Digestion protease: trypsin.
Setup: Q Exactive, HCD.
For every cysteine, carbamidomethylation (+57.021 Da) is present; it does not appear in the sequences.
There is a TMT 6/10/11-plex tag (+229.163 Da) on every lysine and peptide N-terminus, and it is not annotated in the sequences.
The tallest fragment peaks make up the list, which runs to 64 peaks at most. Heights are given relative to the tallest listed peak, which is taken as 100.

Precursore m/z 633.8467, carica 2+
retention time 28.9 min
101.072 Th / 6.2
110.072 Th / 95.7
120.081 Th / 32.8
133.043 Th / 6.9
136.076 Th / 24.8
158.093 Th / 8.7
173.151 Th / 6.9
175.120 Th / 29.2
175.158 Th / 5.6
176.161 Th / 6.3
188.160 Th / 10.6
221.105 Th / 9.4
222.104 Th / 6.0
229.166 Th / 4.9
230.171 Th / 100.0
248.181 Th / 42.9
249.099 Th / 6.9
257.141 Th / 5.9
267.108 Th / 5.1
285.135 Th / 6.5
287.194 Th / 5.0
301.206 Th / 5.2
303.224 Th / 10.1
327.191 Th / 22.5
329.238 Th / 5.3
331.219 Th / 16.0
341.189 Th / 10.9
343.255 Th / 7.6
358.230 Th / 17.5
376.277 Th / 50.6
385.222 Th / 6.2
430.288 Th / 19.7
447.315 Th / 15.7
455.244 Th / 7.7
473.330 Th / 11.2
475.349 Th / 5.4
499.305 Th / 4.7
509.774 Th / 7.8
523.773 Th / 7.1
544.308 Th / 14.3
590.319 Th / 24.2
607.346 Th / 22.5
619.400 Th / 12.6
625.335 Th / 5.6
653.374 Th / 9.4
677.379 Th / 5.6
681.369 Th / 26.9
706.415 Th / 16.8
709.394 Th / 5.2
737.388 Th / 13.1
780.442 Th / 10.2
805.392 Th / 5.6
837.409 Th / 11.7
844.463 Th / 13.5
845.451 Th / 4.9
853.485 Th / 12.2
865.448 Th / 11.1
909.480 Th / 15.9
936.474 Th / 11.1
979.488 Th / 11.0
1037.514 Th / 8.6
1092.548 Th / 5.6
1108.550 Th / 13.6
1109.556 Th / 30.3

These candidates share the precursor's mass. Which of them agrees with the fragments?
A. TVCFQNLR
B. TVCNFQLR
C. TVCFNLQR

A.

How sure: 0.99
Peak labels: 230.17: tag ion, 120.08: immonium F, 175.12: y1, 590.32: b3, 430.29: b2, 331.22: b1, 737.39: b4, 837.41: y6, 936.47: y7, 865.45: b5, 979.49: b6, 303.22: a1, 158.09: y1-NH3, 133.04: immonium C(cam), 385.22: y3-NH3, 101.07: immonium Q, 257.14: y4-NH3 2+, 625.34: precursor-NH3 2+, 677.38: y5, 709.39: a4